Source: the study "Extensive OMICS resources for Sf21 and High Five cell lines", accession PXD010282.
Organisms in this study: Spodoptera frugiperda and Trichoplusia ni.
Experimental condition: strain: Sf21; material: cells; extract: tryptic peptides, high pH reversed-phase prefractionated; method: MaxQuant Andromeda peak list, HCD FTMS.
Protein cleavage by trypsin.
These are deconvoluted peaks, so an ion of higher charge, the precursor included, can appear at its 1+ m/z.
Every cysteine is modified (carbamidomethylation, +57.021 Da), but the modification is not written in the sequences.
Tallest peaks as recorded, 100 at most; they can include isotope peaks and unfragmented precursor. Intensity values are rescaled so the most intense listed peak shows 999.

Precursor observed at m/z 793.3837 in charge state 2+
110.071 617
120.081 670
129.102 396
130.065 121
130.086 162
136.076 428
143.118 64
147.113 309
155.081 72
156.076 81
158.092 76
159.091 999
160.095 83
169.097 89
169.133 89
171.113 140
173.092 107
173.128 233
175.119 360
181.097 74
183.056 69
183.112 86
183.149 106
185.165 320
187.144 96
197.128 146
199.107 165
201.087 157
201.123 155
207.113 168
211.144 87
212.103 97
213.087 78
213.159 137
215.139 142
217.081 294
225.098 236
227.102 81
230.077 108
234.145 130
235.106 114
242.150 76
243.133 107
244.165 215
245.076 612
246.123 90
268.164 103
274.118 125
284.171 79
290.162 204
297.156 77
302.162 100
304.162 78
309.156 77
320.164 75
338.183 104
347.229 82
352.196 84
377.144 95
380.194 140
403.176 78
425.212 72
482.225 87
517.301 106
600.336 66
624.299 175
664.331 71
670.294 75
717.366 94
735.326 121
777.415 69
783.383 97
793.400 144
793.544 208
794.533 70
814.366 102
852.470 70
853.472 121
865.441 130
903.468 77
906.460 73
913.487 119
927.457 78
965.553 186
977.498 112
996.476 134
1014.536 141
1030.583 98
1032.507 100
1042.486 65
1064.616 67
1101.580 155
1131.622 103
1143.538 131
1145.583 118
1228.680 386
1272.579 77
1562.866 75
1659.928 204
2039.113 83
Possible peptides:
1. FSWSTAELM[Oxidation]LQEK [firm]
Modifications: oxidation on M9 | Molecular formula: C71H108N16O23S | Intensity explained: 24% | Backbone bonds with an ion: 7 of 12 | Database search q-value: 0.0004
Interpreted peaks:
120.081 immonium F
129.102 y1-H2O
130.086 y1-NH3
147.113 y1
159.091 immonium W
160.095 immonium W isotope
207.113 a2
235.106 b2
403.176 b3-H2O
517.301 y4
600.336 y5-CH4SO
664.331 y5
777.415 y6
906.460 y7
977.498 y8
1101.580 y10-CH4SO